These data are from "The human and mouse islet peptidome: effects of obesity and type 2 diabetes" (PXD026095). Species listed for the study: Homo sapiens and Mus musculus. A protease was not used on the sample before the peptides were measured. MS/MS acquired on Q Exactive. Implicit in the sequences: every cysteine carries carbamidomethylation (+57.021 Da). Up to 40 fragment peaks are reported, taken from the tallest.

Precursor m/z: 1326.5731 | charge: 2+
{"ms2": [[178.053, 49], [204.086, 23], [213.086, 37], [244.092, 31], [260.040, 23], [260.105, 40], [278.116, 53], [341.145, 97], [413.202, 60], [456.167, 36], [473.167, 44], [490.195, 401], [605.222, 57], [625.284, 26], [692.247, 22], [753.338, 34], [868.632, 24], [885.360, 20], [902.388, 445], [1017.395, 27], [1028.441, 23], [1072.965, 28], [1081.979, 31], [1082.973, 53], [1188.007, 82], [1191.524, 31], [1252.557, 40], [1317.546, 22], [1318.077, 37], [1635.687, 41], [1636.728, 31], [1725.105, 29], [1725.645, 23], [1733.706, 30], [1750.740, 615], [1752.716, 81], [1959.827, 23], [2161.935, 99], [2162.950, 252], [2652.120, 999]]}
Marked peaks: y2 (278.116), y4 (490.195), y5 (605.222), y6 (692.247), y8 (902.388), b10 (1191.524), b16 (1750.740), b20 (2162.950), b20++ (1081.979), b22++ (1188.007), y2-H2O (260.105), y4-NH3 (473.167), y8-NH3 (885.360), b16-NH3 (1733.706), b20-H2O++ (1072.965), precursor-H2O++ (1317.546), precursor (2652.120), int DP (213.086), int DQ (244.092), int PDQ (341.145), int DPLS (413.202), int PLSDPD (625.284)
Ranking:
* (pyro)-QDTEEKSRSFSASQADPLSDPDQM (90%)
Organism: Homo sapiens
Neutral mass: 2651.132 Da